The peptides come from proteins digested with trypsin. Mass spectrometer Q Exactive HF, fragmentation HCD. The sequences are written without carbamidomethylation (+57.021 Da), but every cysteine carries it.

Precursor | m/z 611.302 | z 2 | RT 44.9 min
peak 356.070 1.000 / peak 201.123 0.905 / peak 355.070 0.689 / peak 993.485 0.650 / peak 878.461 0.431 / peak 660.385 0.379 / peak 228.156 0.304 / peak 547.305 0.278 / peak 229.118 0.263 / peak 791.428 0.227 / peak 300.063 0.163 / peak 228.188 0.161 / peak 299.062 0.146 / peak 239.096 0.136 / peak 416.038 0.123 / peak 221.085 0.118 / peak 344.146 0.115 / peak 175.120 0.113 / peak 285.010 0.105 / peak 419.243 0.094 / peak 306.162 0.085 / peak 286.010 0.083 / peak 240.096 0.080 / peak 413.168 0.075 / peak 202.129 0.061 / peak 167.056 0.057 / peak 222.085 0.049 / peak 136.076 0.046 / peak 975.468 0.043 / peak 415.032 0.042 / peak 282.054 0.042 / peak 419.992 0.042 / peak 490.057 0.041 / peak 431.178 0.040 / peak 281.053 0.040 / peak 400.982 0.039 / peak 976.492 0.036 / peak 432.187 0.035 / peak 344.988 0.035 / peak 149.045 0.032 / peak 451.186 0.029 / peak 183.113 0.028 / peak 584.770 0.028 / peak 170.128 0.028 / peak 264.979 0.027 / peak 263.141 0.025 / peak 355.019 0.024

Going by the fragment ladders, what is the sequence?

Precursor m/z = 611.302, charge = 2+, neutral mass = 1220.589 Da.

y ladder, read from the C-terminal end, beginning with water plus a proton (19.018):
y1 175.120: +156.102 = R
y2 306.162: +131.042 = M
y3 419.243: +113.081 = L/I
y4 547.305: +128.062 = Q
y5 660.385: +113.080 = L/I
y6 791.428: +131.043 = M
y7 878.461: +87.033 = S
y8 993.485: +115.024 = D
The last y ion falls 228.11 short of MH+, which corresponds to a gap that could be D + L/I, or E + V, or M + P

The b series is read from the N-terminus and starts from a proton (1.007):
b2 229.118: +228.111 = a gap that could be D + L/I, or E + V, or M + P
b3 344.146: +115.028 = D
b4 431.178: +87.032 = S

The steps fix [gap 228.111]DSMLQLMR, where a mass stands for residues that they leave open. I and L are not distinguished.

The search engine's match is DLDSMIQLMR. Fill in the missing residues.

DL weighs 228.111, for the gap of 228.111.
Calculated mass 1220.589 Da; observed 1220.589 Da.

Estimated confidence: confident, 99%
Annotation: y1 (175.120); a2 (201.123); a2 iso1 (202.129); b2 (229.118); y2 (306.162); b3 (344.146); b4-H2O (413.168); y3 (419.243); b4 (431.178); y4 (547.305); y5 (660.385); y6 (791.428); y7 (878.461); y8-H2O (975.468); y8 (993.485)